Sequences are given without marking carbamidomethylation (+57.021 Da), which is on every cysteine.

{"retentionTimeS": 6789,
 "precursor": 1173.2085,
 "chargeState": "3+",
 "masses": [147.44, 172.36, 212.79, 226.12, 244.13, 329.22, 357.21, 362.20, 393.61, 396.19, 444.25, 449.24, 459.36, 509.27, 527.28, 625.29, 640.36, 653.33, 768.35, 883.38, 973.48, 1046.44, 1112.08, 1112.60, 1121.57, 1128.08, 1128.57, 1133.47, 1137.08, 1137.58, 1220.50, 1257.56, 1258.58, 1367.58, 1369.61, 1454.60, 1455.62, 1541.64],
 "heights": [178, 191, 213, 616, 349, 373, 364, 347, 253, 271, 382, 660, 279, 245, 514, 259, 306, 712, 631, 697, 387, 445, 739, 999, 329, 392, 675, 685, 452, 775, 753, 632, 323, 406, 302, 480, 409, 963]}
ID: ATAISTIQSMPLSGFGNSNVSSFSSYDDGFSSQK
Posterior probability: 90%
Mods: none
Formula: C151H229N39O56S
Measured neutral mass: 3516.604 Da
Peaks accounted for: {"1541.64": "y14", "1220.50": "y11", "653.33": "y6", "883.38": "y8", "1133.47": "y10", "449.24": "y4", "1257.56": "y24^2", "768.35": "y7", "226.12": "b3-H2O", "527.28": "b6-H2O", "1454.60": "y13", "1046.44": "y9", "1367.58": "y12", "444.25": "b5", "329.22": "a4", "357.21": "b4", "244.13": "b3", "362.20": "y3", "640.36": "b7-H2O"}

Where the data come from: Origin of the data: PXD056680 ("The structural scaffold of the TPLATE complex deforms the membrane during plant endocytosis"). Organism(s): Arabidopsis thaliana. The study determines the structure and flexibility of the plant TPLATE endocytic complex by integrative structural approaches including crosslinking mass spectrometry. The sample was digested using trypsin.